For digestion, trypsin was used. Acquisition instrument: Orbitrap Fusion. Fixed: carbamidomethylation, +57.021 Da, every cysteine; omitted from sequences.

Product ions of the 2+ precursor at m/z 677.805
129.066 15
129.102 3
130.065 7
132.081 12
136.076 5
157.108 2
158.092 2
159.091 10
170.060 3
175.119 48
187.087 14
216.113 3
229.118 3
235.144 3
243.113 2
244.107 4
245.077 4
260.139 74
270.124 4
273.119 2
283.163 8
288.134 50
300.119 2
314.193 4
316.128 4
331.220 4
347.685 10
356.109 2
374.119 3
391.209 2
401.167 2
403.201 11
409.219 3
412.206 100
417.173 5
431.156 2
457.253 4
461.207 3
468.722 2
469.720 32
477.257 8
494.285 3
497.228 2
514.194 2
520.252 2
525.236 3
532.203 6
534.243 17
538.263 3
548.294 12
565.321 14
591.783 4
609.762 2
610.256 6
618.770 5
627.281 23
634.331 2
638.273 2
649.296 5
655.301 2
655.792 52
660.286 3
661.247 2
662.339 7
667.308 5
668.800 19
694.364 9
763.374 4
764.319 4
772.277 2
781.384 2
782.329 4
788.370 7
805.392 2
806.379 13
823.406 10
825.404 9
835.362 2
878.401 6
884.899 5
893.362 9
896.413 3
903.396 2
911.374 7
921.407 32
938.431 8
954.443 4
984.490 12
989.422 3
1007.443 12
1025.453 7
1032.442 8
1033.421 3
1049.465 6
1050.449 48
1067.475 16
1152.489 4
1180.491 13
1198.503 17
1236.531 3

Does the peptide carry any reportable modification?
No modifications to list.

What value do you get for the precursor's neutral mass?
Using (m/z − 1.00728) × 2, the mass is 1353.595 Da.

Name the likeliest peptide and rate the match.
TWEDEEAYRR 99%

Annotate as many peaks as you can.
412.206 [y6++] | 260.139 [a2] | 288.134 [b2] | 1050.449 [y8-NH3] | 175.119 [y1] | 921.407 [y7-NH3] | 469.720 [y7++] | 627.281 [y9++] | 668.800 [precursor-H2O++] | 534.243 [y8++] | 1067.475 [y8] | 565.321 [y4] | 1180.491 [b9] | 806.379 [y6-NH3] | 548.294 [y4-NH3] | 403.201 [y6-H2O++] | 823.406 [y6] | 347.685 [y5++] | 159.091 [imm. W] | 694.364 [y5] | 938.431 [y7] | 477.257 [y3-NH3] | 1049.465 [y8-H2O] | 532.203 [b4] | 618.770 [y9-NH3++] | 417.173 [b3] | 136.076 [imm. Y] | 270.124 [b2-H2O] | 316.128 [WE internal] | 314.193 [y2-NH3] | 331.220 [y2] | 245.077 [ED internal] | 1152.489 [a9] | 494.285 [y3] | 525.236 [y8-H2O++] | 461.207 [y7-NH3++] | 374.119 [EDE internal] | 1236.531 [y9-NH3] | 805.392 [y6-H2O] | 520.252 [EAYR internal] | 158.092 [y1-NH3] | 356.109 [EDE-H2O internal] | 661.247 [b5] | 514.194 [b4-H2O] | 157.108 [y1-H2O] | 772.277 [b6-H2O] | 391.209 [AYR internal] | 431.156 [WED internal]

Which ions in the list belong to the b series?
b2, b3, b4, b5 and b9.